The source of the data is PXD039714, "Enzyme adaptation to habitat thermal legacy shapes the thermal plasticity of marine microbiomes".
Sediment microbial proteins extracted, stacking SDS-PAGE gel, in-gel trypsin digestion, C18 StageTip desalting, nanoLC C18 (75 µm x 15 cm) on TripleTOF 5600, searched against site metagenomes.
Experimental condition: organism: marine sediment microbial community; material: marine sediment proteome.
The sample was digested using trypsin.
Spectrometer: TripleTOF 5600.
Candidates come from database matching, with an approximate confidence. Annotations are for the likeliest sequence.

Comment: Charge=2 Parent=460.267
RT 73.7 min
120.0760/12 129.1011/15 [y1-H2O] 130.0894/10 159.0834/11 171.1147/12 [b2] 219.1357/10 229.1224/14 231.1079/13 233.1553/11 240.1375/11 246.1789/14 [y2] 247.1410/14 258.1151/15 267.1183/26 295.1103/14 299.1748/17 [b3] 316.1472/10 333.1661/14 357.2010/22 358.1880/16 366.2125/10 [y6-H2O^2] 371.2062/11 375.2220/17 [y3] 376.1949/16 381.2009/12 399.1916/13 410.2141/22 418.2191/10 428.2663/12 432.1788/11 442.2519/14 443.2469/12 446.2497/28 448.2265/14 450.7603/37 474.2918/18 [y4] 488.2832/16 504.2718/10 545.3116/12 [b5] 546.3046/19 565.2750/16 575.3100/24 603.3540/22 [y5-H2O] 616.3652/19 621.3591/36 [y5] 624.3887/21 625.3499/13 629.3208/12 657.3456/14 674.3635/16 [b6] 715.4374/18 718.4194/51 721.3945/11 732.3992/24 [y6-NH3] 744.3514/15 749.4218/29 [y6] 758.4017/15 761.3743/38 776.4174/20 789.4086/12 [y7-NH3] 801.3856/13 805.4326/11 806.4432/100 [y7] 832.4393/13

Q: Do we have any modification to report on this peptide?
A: No, there is none to report.

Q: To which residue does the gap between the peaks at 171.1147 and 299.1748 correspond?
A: Here the gap is 128.0601, a match for glutamine (Q) with its residue mass of 128.0586.

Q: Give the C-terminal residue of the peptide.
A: K, lysine.

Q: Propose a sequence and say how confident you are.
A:
* IGQFVEVK (secure, 99%)

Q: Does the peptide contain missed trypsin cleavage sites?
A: No, none.

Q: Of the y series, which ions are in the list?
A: y2, y3, y4, y5, y6 and y7.

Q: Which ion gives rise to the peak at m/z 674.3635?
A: At m/z 674.3635 the ion is b6, which denotes the first 6 residues (IGQFVE), charge 1+.

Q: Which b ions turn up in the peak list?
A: b2, b3, b5 and b6.